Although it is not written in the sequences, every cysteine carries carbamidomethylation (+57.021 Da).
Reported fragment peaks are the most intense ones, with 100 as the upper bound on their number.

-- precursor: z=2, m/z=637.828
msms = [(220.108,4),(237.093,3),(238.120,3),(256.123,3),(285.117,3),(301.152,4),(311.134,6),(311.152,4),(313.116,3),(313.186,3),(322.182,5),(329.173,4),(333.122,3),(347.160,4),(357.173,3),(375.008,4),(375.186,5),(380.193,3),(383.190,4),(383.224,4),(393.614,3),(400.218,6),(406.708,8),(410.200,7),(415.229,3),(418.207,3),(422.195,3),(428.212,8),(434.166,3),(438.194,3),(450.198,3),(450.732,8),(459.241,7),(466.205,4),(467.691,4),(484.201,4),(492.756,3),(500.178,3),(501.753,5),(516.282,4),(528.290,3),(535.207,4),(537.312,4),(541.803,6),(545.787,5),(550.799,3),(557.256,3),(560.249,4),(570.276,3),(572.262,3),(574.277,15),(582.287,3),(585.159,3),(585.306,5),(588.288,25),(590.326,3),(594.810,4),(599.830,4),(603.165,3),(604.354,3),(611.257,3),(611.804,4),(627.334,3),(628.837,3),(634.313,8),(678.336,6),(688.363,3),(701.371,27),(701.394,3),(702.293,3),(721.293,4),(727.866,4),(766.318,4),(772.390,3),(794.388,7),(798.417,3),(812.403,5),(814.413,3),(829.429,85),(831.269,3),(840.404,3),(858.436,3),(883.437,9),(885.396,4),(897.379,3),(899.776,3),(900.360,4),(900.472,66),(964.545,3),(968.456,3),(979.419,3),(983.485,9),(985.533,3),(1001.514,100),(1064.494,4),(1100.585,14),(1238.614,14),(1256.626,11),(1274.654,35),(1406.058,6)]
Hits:
#1 SSVTAQIEHFR	almost certain
Modifications: none
Elemental formula: C55H87N17O18
Explained intensity: 61%
Bond coverage: 8 of 10
Neutral mass: 1273.641 Da
Residues whose order the peaks leave open: F10-R11
Assigned peaks: y2 = 322.182; y3 = 459.241; y4 = 588.288; y5 = 701.371; y6 = 829.429; y7 = 900.472; y7++ = 450.732; y8 = 1001.514; y9 = 1100.585; y9++ = 550.799; b4 = 375.186; b6 = 574.277; y4-H2O = 570.276; y6-NH3 = 812.403; y6-NH3++ = 406.708; y7-NH3 = 883.437; y8-NH3++ = 492.756; y10-H2O++ = 585.306; b4-H2O = 357.173; b5-H2O = 428.212; b6-NH3 = 557.256; p = 1274.654; internal-TAQ = 301.152; internal-AQI = 313.186; internal-IEH = 380.193; internal-VTAQ = 400.218

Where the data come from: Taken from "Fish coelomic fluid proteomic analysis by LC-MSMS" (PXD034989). Proteins were digested with trypsin. Instrument for these spectra: timsTOF Pro.